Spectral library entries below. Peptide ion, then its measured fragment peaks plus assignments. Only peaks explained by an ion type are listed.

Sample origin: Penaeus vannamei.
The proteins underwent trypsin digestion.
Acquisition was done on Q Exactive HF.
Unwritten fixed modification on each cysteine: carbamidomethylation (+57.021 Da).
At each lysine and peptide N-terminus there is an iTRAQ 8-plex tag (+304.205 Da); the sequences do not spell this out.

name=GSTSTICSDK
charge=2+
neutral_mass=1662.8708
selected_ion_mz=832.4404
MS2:
133.044 [86] [C(cam) immonium]
305.210 [401] [intact tag]
362.231 [503] [b1+]
421.271 [140] [a2+]
431.254 [149] [b2-H2O+]
449.267 [190] [b2+]
451.315 [1000] [y1+]
522.320 [100] [a3+]
532.305 [95] [b3-H2O+]
550.312 [156] [b3+]
566.340 [114] [y2+]
619.336 [111] [b4-H2O+]
637.346 [188] [b4+]
653.370 [136] [y3+]
710.401 [158] [a5+]
720.378 [349] [b5-H2O+]
738.387 [371] [b5+]
813.408 [317] [y4+]
823.476 [92] [a6+]
851.482 [268] [b6+]
1011.523 [125] [b7+]
1114.586 [83] [y7+]
1213.573 [428] [b9+]
1215.610 [121] [y8+]
Confidence: 99%

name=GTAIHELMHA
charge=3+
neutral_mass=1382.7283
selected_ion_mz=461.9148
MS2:
104.053 [19] [M immonium]
110.071 [1000] [H immonium]
209.103 [45] [y2-H2O+]
227.114 [217] [y2+]
239.113 [15] [internal HE-CO]
243.131 [14] [internal EL]
251.150 [11] [internal IH]
267.108 [58] [internal HE]
269.106 [31] [internal MH]
358.154 [44] [y3+]
362.181 [47] [internal IHE-H2O]
362.228 [58] [b1+]
369.173 [79] [y6++]
380.192 [75] [internal IHE]
382.189 [16] [internal LMH]
392.731 [203] [b5++]
435.288 [12] [a2+]
445.264 [104] [b2-H2O+]
448.247 [12] [b6-H2O++]
457.252 [419] [b6++]
471.236 [38] [y4+]
504.792 [13] [b7-H2O++]
506.318 [63] [a3+]
513.794 [148] [b7++]
516.303 [51] [b3-H2O+]
534.313 [293] [b3+]
579.312 [15] [b8++]
582.267 [30] [y5-H2O+]
600.278 [50] [y5+]
619.406 [37] [a4+]
647.396 [178] [b4+]
737.343 [48] [y6+]
Confidence: 99%